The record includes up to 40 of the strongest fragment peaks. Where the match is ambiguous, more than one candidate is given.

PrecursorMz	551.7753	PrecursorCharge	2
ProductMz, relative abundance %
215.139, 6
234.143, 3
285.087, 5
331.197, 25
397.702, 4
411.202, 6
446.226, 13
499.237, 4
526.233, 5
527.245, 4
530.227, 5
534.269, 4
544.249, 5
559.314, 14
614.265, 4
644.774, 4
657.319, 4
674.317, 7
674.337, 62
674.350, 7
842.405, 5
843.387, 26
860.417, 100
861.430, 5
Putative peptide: EIWDIDPSK
P(correct): 99%
PTMs: none
Calculated monoisotopic mass: 1101.5342 Da
Intensity explained: 85%
Backbone bonds with an ion: 6 of 8
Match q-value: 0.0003
Residues the ladder does not order: E1-I2, S8-K9
Labelled peaks: {"234.14": "y2", "331.20": "y3", "446.23": "y4", "559.31": "y5", "674.34": "y6", "860.42": "y7", "544.25": "b4", "657.32": "b5", "842.41": "y7-H2O", "843.39": "y7-NH3", "411.20": "b3-H2O", "526.23": "b4-H2O", "215.14": "a2", "530.23": "internal-WDID"}

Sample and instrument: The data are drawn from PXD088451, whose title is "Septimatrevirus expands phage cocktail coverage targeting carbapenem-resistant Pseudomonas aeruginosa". Enzyme used for proteolysis: trypsin. The mass spectrometer was timsTOF HT.